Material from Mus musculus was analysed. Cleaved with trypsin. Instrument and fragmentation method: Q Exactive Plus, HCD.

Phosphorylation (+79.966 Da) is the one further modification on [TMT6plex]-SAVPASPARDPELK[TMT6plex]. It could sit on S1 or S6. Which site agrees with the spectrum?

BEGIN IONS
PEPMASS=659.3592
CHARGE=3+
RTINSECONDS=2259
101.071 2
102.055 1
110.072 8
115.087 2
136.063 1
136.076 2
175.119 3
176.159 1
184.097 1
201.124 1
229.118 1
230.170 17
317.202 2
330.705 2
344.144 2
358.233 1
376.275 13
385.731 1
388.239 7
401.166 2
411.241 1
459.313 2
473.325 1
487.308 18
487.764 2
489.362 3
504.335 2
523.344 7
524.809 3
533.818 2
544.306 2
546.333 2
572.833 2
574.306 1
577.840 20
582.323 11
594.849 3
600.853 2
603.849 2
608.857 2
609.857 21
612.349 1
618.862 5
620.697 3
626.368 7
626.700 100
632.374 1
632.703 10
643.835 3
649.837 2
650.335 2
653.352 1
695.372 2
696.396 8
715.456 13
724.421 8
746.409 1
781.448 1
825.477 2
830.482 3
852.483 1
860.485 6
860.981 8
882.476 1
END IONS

The residue carrying it is S6: [TMT6plex]-SAVPAS[Phospho]PARDPELK[TMT6plex]. b1 at 317.202, b2 at 388.239 and b3 at 487.308 will fit S6 but will not fit S1.

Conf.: 99%
Peak assignments:
mz,ion
376.28,y1
489.36,y2
715.46,y4
358.23,y4 2+
830.48,y5
577.84,y8 2+
317.20,b1
388.24,b2
487.31,b3
612.35,y9-H3PO4 2+
696.40,y11-H3PO4 2+
781.45,y13-H3PO4 2+
724.42,b6-H3PO4
524.81,b9-H3PO4 2+
582.32,b10-H3PO4 2+
695.37,b12-H3PO4 2+
459.31,a3
626.70,precursor-H3PO4 3+
653.35,precursor-H2O 3+
102.06,Imm-E
230.17,whole tag